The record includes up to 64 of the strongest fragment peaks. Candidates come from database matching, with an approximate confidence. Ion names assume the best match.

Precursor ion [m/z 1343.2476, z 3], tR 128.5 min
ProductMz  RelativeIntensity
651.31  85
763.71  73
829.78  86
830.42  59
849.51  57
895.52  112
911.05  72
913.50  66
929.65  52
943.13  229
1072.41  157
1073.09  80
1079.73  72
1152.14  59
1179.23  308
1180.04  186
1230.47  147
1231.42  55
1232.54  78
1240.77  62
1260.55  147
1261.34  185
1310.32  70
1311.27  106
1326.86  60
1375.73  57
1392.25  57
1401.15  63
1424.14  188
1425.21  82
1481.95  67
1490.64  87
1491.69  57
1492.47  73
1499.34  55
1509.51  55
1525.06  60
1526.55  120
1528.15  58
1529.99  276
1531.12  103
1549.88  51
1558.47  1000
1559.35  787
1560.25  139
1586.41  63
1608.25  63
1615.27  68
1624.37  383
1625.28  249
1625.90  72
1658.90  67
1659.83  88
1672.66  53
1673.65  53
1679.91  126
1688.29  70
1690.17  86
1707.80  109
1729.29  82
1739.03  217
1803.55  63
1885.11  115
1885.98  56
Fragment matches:
y5	651.31
y10	1230.47
y12 +M[+15.9949]I	1490.64
y14 +PA	1658.90
y14++	829.78
y18++	1072.41
y20++ +GR	1179.23
y23++ +YYY	1424.14
y25++ +PD	1529.99
b17++	1073.09
y29-H2O++	1729.29
y21++ or b21-H2O++	1260.55
y26++ or b26++	1558.47
y10 M+1	1231.42
y12 M+1	1491.69
Assignment: EYMETQMGPDYYYGRPYPQPAM[+15.9949]IGPYVYDMETR
Reliability: 80%
Could also be: EYMETQMGPDYYYGRPYPQPAMIGPYVYDM[+15.9949]ETR (confidence 10%)
Neutral mass: 4026.721 Da

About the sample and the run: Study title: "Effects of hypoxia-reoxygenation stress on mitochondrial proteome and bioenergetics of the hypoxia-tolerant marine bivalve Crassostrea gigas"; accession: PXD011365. Sample origin: Magallana gigas. Recorded for this sample: material: gill mitochondria; extract: phosphoprotein-enriched mitochondrial proteins. Peptides were generated by digestion with trypsin. Acquired with CID fragmentation. MS2 resolution: low (0.5 m/z tolerance).